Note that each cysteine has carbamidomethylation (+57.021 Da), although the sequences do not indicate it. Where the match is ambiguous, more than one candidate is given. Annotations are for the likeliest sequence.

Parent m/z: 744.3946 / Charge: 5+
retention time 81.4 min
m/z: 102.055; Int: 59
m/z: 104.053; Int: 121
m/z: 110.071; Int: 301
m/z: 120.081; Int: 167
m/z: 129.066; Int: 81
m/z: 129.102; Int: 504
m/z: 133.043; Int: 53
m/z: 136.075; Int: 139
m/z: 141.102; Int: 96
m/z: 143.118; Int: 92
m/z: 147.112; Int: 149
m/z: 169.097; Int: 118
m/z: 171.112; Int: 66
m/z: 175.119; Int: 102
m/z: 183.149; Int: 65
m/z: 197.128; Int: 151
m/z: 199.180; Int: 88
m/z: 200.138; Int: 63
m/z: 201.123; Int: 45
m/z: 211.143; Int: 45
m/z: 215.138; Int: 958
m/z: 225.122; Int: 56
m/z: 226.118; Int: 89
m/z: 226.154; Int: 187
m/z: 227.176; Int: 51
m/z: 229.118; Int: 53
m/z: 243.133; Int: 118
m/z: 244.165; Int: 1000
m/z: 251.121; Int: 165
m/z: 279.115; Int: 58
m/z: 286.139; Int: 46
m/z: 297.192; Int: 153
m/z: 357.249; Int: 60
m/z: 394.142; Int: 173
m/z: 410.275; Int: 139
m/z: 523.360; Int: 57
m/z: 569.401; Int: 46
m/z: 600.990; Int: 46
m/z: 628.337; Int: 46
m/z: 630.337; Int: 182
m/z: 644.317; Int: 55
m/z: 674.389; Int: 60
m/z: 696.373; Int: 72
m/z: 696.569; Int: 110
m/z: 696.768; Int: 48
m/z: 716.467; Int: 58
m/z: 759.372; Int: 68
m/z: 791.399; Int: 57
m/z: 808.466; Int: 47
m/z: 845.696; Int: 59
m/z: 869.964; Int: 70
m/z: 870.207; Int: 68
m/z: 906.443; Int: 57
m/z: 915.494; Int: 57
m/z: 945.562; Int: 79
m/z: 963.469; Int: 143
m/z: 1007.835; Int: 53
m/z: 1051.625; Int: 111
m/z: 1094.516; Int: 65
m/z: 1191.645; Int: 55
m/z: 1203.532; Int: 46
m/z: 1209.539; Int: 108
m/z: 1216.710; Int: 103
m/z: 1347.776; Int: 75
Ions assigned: y1 +K = 147.112, y2 +P = 244.165, y3 +I = 357.249, y5 +LV = 569.401, y6 +F = 716.467, y9 +PTH = 1051.625, y12 +PQA = 1347.776, y12++ = 674.389, b2 +EI = 243.133, y1-H2O = 129.102, y2-H2O = 226.154, b2-H2O = 225.122, a1 = 102.055, a2 = 215.138, internal PA-CO = 141.102, internal PA = 169.097, internal IP-CO = 183.149, internal II-CO = 199.180, internal AK = 200.138, internal IS = 201.123, internal IP = 211.143, internal PQ = 226.118, internal II = 227.176, internal DI = 229.118, internal PAK = 297.192, internal IPAK = 410.275, internal PAKII = 523.360, Imm-H = 110.071, Imm-F = 120.081, Imm-C(cam) = 133.043
Likeliest peptide: EIPAKIIFEDDRCLAFHDISPQAPTHFLVIPK
Estimated probability: 90%
PTMs: only the fixed ones
Error: -0.6 ppm
From protein: Adenosine 5'-monophosphoramidase HINT1 (HINT1, P49773)
Location: 26-57
Protein's organism: Homo sapiens
Neutral mass: 3716.937 Da
Order not shown by the fragments: E1-I2, P3-S20, P21-A23, P24-H26, L28-V29
Another precursor seems to contribute: MFDMGFEPQVMR/2 at m/z 744.33, with y1 = 175.119, b2 = 279.115, b3 = 394.142, y5 = 630.337, y7 = 906.443, y8 = 963.469, y9 = 1094.516, y10 = 1209.539

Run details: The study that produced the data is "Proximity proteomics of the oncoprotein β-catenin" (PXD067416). The sample was sourced from Homo sapiens. Sample details: strain: HEK293T; material: cells, streptavidin pull-down of biotinylated proteins; treatment: biotin; dose: 500 µM biotin; time: 3 h biotin labelling; medium: DMEM with 10% fetal bovine serum. Protease for the digest: trypsin. The fragmentation method was HCD, and the measurements were made on LTQ Orbitrap Velos.